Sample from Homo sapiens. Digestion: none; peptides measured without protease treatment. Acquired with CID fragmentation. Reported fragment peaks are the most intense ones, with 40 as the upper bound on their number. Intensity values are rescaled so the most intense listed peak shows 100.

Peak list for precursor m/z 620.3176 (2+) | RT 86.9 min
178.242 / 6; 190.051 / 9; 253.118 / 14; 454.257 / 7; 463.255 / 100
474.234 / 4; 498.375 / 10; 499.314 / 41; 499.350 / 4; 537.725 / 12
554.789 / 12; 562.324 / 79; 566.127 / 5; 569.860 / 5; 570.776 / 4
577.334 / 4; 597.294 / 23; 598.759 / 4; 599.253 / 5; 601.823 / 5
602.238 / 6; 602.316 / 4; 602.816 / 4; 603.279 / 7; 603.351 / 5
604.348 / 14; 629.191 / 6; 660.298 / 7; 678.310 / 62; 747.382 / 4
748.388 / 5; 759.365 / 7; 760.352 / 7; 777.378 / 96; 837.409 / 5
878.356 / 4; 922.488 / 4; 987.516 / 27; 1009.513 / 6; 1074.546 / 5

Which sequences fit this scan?
NYTIGEVPISF (99%)

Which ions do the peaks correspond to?
253.118 y2, 463.255 y4, 474.234 b4-H2O, 562.324 y5, 660.298 b6-H2O, 678.310 b6, 748.388 y7, 759.365 b7-H2O, 760.352 b7-NH3, 777.378 b7, 987.516 b9, 1074.546 b10

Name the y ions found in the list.
y2, y4, y5 and y7.

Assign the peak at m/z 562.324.
The ion y5 gives the peak at m/z 562.324; it corresponds to the last 5 residues (VPISF), charge 1+.

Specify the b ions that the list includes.
b6, b7, b9 and b10.

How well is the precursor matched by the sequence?
The calculated m/z is 620.3164, so the error is +1.9 ppm.